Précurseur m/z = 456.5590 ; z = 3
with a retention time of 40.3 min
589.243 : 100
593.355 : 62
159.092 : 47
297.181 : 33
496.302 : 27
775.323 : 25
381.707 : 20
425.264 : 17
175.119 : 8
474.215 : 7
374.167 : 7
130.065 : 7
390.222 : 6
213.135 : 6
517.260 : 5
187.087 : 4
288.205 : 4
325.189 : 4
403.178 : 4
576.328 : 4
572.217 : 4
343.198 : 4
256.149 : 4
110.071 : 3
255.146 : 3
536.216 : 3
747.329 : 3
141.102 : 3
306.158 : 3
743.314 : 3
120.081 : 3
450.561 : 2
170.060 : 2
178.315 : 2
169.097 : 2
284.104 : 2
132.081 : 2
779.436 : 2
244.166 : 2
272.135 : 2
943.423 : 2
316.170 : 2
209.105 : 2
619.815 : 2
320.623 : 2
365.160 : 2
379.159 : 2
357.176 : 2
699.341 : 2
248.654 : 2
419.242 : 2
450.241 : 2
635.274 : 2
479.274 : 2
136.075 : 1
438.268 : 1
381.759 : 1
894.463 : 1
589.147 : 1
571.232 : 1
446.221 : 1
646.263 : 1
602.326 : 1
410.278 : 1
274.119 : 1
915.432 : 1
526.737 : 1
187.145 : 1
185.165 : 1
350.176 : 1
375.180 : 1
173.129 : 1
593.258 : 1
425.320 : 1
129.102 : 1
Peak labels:
| m/z | ion |
|---|---|
| 110.071 | immonium H |
| 141.102 | int. PA-CO |
| 159.092 | immonium W |
| 169.097 | int. PA |
| 175.119 | y1 |
| 209.105 | int. AH |
| 213.135 | y3 2+ |
| 248.654 | y4 2+ |
| 272.135 | b2 |
| 288.205 | y2 |
| 297.181 | y5 2+ |
| 306.158 | int. PAH |
| 375.180 | a3 |
| 379.159 | b6-H2O 2+ |
| 381.707 | y6-NH3 2+ |
| 390.222 | y6 2+ |
| 403.178 | b3 |
| 419.242 | int. PAHI |
| 425.264 | y3 |
| 446.221 | a4 |
| 450.561 | prec-H2O 3+ |
| 474.215 | b4 |
| 479.274 | y4-NH3 |
| 496.302 | y4 |
| 571.232 | b5-H2O |
| 572.217 | b5-NH3 |
| 576.328 | y5-NH3 |
| 589.243 | b5 |
| 593.355 | y5 |
| 747.329 | a6 |
| 775.323 | b6 |
| 779.436 | y6 |
| 894.463 | y7 |
Best candidate: RDMADWPAHIR
Est. probability: 99%
Modified residues: none; Molecular formula: C59H90N20O16S; Precursor mass error: -0.9 ppm; Bonds covered: 9 of 10; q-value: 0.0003; Observed mass: 1366.655 Da; Stretches of unproven order: R1-D2

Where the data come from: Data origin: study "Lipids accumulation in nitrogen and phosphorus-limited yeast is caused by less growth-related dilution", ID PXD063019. Species listed for the study: Yarrowia lipolytica and Rhodotorula toruloides. Experimental condition: strain: IFO0880; material: cells; method: label-free data-dependent acquisition, Orbitrap Fusion Lumos. Proteolytic enzyme: trypsin. Peptide fragmentation: HCD.